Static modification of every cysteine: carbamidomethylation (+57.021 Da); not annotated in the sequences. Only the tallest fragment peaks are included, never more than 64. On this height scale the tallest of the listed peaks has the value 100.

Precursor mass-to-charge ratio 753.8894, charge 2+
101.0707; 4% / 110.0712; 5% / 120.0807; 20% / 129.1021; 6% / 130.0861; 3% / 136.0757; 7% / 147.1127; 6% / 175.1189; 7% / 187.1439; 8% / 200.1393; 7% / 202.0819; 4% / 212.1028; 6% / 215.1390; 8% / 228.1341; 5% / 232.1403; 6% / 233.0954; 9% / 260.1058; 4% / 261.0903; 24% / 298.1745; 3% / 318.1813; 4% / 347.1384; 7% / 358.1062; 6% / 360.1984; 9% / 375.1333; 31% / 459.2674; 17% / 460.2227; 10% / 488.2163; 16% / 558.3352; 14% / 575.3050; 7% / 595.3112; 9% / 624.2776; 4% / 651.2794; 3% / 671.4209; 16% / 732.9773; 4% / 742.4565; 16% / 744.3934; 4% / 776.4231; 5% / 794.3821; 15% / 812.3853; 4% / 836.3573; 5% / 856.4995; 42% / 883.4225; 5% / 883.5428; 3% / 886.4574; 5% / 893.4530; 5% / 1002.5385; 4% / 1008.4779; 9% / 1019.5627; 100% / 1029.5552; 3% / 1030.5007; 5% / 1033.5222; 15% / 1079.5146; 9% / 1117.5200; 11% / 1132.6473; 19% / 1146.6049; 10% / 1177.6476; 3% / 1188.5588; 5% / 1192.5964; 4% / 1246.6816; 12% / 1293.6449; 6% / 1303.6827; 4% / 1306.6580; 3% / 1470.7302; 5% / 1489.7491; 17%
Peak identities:
  175.1189 y1 +R
  232.1403 y2 +G
  360.1984 y3 +Q
  459.2674 y4 +V
  558.3352 y5 +V
  671.4209 y6 +L
  742.4565 y7 +A
  856.4995 y8 +N
  1019.5627 y9 +Y
  1132.6473 y10 +I
  1246.6816 y11 +N
  261.0903 b2 +M[Dioxidation]P
  375.1333 b3 +N
  488.2163 b4 +I
  651.2794 b5 +Y
  836.3573 b7 +NA
  1002.5385 y9-17
  358.1062 b3-17
  1030.5007 b9-18
  233.0954 a2
  347.1384 a3
  460.2227 a4
  200.1393 internal NI-28
  212.1028 internal PN
  228.1341 internal NI
  101.0707 Imm-Q
  136.0757 Imm-Y
Best hit: M[Dioxidation]PNIYNALVVQGR
Probability: 0.85
Mods: dioxidation on M1
Formula: C65H107N19O20S
Precursor error: -1.2 ppm
Matched intensity: 62%

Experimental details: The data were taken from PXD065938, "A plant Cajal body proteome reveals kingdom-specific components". The sample is from Nicotiana benthamiana. Experimental condition: material: leaf nuclear fractions and isolated Cajal bodies; extract: fluorescence-activated sorted nuclei and particles, crosslink reversed; method: label-free, Orbitrap Exploris 480, top20 HCD; pooled peak list. Digestion was done with trypsin. Fragment m/z values are singly charged equivalents where a charge could be assigned, and as recorded otherwise.